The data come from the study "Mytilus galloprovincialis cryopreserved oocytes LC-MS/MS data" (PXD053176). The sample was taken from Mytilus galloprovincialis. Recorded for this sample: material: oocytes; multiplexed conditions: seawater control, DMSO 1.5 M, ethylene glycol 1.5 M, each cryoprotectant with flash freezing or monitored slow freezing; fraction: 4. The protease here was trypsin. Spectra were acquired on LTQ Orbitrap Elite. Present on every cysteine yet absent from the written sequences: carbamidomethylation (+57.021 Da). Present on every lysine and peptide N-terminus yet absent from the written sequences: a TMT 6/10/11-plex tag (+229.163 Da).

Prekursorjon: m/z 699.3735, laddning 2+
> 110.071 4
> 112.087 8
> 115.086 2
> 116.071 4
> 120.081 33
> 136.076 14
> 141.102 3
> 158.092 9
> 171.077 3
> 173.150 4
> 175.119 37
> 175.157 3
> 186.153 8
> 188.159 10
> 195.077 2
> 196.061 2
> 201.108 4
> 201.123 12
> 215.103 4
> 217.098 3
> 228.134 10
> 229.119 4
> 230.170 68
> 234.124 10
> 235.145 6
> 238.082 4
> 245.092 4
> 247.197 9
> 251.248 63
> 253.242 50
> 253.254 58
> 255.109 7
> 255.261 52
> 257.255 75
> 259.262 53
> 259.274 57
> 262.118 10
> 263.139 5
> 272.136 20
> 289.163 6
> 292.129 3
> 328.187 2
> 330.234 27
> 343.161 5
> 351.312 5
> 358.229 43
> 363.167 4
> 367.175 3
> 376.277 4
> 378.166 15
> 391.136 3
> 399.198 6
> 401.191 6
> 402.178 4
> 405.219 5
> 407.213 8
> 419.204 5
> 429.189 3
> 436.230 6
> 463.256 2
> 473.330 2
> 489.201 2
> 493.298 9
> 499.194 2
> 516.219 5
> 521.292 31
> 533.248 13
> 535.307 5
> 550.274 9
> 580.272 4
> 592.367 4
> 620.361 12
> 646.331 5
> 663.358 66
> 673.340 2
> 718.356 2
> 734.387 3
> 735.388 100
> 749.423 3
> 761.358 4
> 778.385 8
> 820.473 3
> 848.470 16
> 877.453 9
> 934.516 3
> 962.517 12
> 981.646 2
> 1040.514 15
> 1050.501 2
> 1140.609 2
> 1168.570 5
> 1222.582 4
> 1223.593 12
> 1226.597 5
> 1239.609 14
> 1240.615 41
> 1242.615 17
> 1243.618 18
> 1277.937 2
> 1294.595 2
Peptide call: QYVDINFNR
P(correct): 0.99
Modified residues: only the fixed ones; Calculated mass: 1396.7302 Da; Backbone bonds with an ion: 8 of 8; Source protein: Filamin (MGAL_10B000650, A0A8B6DL76); Position in protein: 950-958; Order taken from the database: none
Fragment annotation: 175.119 = y1 | 289.163 = y2 | 436.230 = y3 | 550.274 = y4 | 663.358 = y5 | 778.385 = y6 | 877.453 = y7 | 1040.514 = y8 | 358.229 = b1 | 521.292 = b2 | 620.361 = b3 | 735.388 = b4 | 848.470 = b5 | 962.517 = b6 | 158.092 = y1-NH3 | 272.136 = y2-NH3 | 419.204 = y3-NH3 | 533.248 = y4-NH3 | 646.331 = y5-NH3 | 761.358 = y6-NH3 | 718.356 = b4-NH3 | 330.234 = a1 | 493.298 = a2 | 592.367 = a3 | 820.473 = a5 | 934.516 = a6 | 328.187 = int VDI | 343.161 = int DIN | 378.166 = int YVD | 112.087 = R-NH3 immonium | 120.081 = F immonium | 136.076 = Y immonium | 230.170 = tag ion